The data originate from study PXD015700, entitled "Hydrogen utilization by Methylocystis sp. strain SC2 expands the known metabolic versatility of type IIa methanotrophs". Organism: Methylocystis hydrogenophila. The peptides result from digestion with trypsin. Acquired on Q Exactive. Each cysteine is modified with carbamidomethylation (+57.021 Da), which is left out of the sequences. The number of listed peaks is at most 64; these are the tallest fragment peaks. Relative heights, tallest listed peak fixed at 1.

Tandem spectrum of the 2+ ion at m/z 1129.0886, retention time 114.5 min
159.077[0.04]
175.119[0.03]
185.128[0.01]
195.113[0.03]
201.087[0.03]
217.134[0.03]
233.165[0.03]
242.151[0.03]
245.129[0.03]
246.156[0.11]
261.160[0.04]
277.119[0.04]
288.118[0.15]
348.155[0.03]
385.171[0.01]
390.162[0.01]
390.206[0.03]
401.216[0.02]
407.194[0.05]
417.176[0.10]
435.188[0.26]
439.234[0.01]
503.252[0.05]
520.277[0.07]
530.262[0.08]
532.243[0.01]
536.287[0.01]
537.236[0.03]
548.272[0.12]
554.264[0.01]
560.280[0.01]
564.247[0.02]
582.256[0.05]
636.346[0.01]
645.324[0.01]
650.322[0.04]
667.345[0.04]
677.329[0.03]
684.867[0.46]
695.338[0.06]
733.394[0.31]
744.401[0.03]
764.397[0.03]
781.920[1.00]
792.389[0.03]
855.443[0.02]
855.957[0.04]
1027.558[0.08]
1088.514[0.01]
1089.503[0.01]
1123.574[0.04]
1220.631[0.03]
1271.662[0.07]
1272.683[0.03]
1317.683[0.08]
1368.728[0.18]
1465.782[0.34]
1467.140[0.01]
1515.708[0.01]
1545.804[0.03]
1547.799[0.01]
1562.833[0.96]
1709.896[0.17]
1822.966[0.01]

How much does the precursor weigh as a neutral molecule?
It comes to 2256.163 Da, via (m/z − 1.00728) × 2.

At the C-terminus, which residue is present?
R = arginine.

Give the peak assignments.
175.119 (y(1) +R), 246.156 (y(2) +A), 560.280 (y(5) +AQD), 744.401 (y(7) +AI), 1027.558 (y(10) +PSV), 1271.662 (y(12) +PF), 636.346 (y(12)^2), 1368.728 (y(13) +P), 684.867 (y(13)^2), 1465.782 (y(14) +P), 733.394 (y(14)^2), 1562.833 (y(15) +P), 781.920 (y(15)^2), 1709.896 (y(16) +F), 1822.966 (y(17) +I), 159.077 (b(2) +SA), 288.118 (b(3) +E), 435.188 (b(4) +F), 548.272 (b(5) +I), 695.338 (b(6) +F), 792.389 (b(7) +P), 1545.804 (y(15)-NH3), 417.176 (b(4)-H2O), 530.262 (b(5)-H2O), 677.329 (b(6)-H2O), 407.194 (a(4)), 520.277 (a(5)), 667.345 (a(6)), 764.397 (a(7)), 185.128 (int(AI)), 195.113 (int(PP)), 201.087 (int(AE)), 217.134 (int(FP-CO)), 233.165 (int(FI-CO)), 245.129 (int(FP)), 261.160 (int(FI)), 277.119 (int(EF)), 348.155 (int(AEF)), 390.206 (int(EFI)), 439.234 (int(FPPP)), 536.287 (int(PPPPF))

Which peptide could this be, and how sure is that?
SAEFIFPPPPFPSVAIAQDAR (99%)

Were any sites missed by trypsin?
The peptide contains none.

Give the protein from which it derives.
Fumarylacetoacetate hydrolase family protein (F7D13_10195, A0ABX6EII2, Methylocystis rosea), residues 2 to 22.